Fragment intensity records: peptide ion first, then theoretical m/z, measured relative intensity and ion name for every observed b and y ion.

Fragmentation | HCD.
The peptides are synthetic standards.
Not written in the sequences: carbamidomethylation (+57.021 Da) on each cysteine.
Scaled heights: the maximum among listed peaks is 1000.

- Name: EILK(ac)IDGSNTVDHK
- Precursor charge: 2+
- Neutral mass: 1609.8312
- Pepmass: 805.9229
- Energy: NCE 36
mass/charge,int,annotation
147.113,50,y1
243.134,670,b2
284.172,750,y2
356.218,80,b3
399.199,340,y3
498.267,70,y4
526.324,80,b4
599.315,60,y5
857.411,620,y8
972.438,1000,y9
1085.522,810,y10
1368.712,80,y12

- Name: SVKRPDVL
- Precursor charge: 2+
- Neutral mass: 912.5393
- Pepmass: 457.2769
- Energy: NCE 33
mass/charge,int,annotation
132.102,180,y1
187.108,160,b2
231.170,40,y2
236.156,10,b4(2+)
342.195,620,b6(2+)
364.227,90,y6(2+)
391.730,80,b7(2+)
413.761,80,y7(2+)
443.250,40,y4
471.304,90,b4
568.357,80,b5
599.351,260,y5
683.383,470,b6
727.446,1000,y6
782.452,150,b7
826.515,20,y7

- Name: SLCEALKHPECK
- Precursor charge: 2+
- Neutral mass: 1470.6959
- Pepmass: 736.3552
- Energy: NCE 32
mass/charge,int,annotation
147.113,80,y1
201.123,210,b2
307.143,580,y2
361.154,70,b3
436.186,100,y3
470.239,50,b8(2+)
490.197,80,b4
533.239,1000,y4
561.234,110,b5
636.297,460,y10(2+)
663.302,110,b11(2+)
670.298,380,y5
674.318,70,b6
692.839,60,y11(2+)
798.393,290,y6
911.477,290,y7
982.514,290,y8
1111.556,200,y9
1165.567,100,b10
1271.587,240,y10

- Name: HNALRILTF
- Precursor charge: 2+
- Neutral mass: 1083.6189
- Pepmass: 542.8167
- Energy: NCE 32
mass/charge,int,annotation
166.086,180,y1
252.109,340,b2
267.134,130,y2
296.669,80,b5(2+)
323.146,40,b3
353.211,40,b6(2+)
409.753,120,b7(2+)
460.277,200,b8(2+)
649.403,70,y5
762.487,130,y6
818.500,70,b7
833.524,530,y7
947.567,1000,y8

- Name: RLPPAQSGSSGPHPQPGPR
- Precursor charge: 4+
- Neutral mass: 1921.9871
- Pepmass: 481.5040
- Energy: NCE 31
mass/charge,int,annotation
175.119,50,y1
184.126,240,b3(2+)
232.653,170,b4(2+)
268.171,130,b5(2+)
270.192,1000,b2
272.172,20,y2
326.182,70,y6(2+)
329.193,20,y3
332.200,30,b6(2+)
367.245,380,b3
375.716,10,b7(2+)
394.712,50,y7(2+)
426.246,380,y4
443.238,110,y8(2+)
471.749,200,y9(2+)
515.265,300,y10(2+)
535.335,920,b5
551.281,20,b17(3+)
551.941,20,y17(3+)
554.305,40,y5
558.781,230,y11(2+)
587.292,520,y12(2+)
630.808,920,y13(2+)
651.357,770,y6
663.394,170,b6
694.837,70,y14(2+)
730.355,40,y15(2+)
788.416,50,y7
885.469,60,y8

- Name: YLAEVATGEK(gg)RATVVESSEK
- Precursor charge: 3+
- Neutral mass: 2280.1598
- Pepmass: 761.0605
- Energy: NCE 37
mass/charge,int,annotation
147.113,360,y1
276.155,200,y2
277.155,1000,b2
348.192,360,b3
363.187,330,y3
450.219,660,y4
477.234,110,b4
579.262,360,y5
674.365,150,y11(2+)
678.330,250,y6
767.397,280,y13(2+)
777.399,90,y7
817.921,560,y14(2+)
853.439,950,y15(2+)
902.974,630,y16(2+)
949.484,100,y9
967.495,400,y17(2+)
1003.013,820,y18(2+)
1003.513,670,b18(2+)
1059.556,80,y19(2+)
1533.787,100,y13
1634.834,70,y14

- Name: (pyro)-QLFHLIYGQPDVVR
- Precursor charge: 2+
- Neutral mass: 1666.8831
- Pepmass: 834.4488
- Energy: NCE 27
mass/charge,int,annotation
175.119,90,y1
274.187,40,y2
373.256,160,y3
509.251,740,b4
585.336,320,y5
622.335,780,b5
648.857,310,y11(2+)
713.394,90,y6
722.391,60,y12(2+)
735.419,660,b6
770.416,510,y7
898.482,220,b7
933.479,1000,y8
955.504,40,b8
1046.563,760,y9
1083.562,180,b9
1159.647,410,y10
1295.642,50,b11
1394.710,20,b12
1493.779,30,b13

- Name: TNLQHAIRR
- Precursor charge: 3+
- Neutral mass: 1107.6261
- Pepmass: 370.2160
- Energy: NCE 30
mass/charge,int,annotation
175.119,560,y1
216.098,270,b2
258.174,110,y4(2+)
326.704,570,y5(2+)
329.182,30,b3
390.733,480,y6(2+)
447.275,1000,y7(2+)
504.297,660,y8(2+)
515.341,100,y4
652.400,90,y5

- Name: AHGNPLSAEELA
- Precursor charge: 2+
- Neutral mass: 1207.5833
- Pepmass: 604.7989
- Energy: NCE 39
mass/charge,int,annotation
203.139,480,y2
209.103,540,b2
266.125,200,b3
295.656,90,b6(2+)
339.172,140,b7(2+)
380.168,1000,b4
439.212,50,b9(2+)
477.220,320,b5
590.305,490,b6
677.337,380,b7
748.374,460,b8
877.416,490,b9
1006.459,390,b10

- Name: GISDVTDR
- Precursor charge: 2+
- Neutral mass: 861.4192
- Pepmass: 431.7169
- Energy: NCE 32
mass/charge,int,annotation
171.113,310,b2
175.119,290,y1
258.145,60,b3
290.146,150,y2
303.148,20,y5(2+)
346.664,260,y6(2+)
373.172,10,b4
391.194,250,y3
403.206,180,y7(2+)
490.262,470,y4
605.289,1000,y5
688.315,40,b7
692.321,1000,y6
805.405,100,y7

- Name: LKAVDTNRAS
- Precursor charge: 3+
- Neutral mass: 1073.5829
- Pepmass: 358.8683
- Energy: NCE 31
mass/charge,int,annotation
106.050,260,y1
177.087,90,y2
242.186,210,b2
264.163,60,b5(2+)
313.223,110,b3
333.188,360,y3
412.292,70,b4
447.231,1000,y4
481.257,140,y9(2+)
527.319,70,b5
548.279,570,y5
663.306,240,y6
762.374,120,y7
833.411,130,y8

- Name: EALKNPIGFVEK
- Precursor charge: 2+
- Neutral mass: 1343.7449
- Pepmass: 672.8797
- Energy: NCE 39
mass/charge,int,annotation
147.113,680,y1
201.087,950,b2
276.155,410,y2
314.171,60,b3
375.224,350,y3
522.292,220,y4
556.309,250,b5
579.314,810,y5
692.398,140,y6
789.451,1000,y7
823.467,60,b8
903.493,450,y8
970.536,40,b9
1031.588,130,y9

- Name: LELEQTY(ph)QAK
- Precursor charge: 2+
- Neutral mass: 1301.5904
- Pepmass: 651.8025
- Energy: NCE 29
mass/charge,int,annotation
147.113,130,y1
218.150,60,y2
243.134,1000,b2
346.208,60,y3
356.218,170,b3
409.676,40,y6(2+)
474.197,20,y7(2+)
485.261,70,b4
530.739,190,y8(2+)
589.238,160,y4
690.286,400,y5
818.344,220,y6
947.387,400,y7
1060.471,730,y8
1189.514,70,y9

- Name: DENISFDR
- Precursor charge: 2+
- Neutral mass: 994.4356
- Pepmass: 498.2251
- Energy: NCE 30
mass/charge,int,annotation
175.119,130,y1
245.077,410,b2
290.146,60,y2
359.120,340,b3
437.214,200,y3
472.204,50,b4
524.246,1000,y4
637.330,270,y5
751.373,470,y6